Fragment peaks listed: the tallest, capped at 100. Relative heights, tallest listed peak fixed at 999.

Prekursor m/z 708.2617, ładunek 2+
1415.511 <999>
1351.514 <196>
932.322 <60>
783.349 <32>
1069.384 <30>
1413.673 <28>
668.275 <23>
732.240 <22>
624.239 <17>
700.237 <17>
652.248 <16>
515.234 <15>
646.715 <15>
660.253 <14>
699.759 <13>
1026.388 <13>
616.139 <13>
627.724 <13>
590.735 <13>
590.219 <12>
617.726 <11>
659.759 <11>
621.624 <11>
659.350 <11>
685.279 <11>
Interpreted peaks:
* 732.24 = y4
* 932.32 = y6 +AE
* 1069.38 = y7 +H
* 783.35 = b7
* 1026.39 = b8 +Y[Phospho]
* 616.14 = y3-NH3
* 590.22 = y8-H2O++
* 1415.51 = prec
Leading candidate: AM[Oxidation]QHAEVY[Phospho]Y[Phospho]K
Confidence in the match: 0.90
Other candidates: none found
Elemental formula: C56H84N14O23P2S
Calculated mass: 1414.5030 Da
Precursor mass error: +4.1 ppm
Share of listed intensity explained: 73%
Bonds covered: 5 of 9
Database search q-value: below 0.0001
Source protein: Protein PBDC1 (PBDC1, Q9BVG4)
Taxon: Homo sapiens
Precursor neutral mass: 1414.509 Da

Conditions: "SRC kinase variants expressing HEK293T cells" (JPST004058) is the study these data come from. The sample was obtained from Homo sapiens. Sample details: strain: HEK293T; material: cell lysate; extract: TiO2 phosphopeptide enrichment. Enzymatic digestion was performed using trypsin.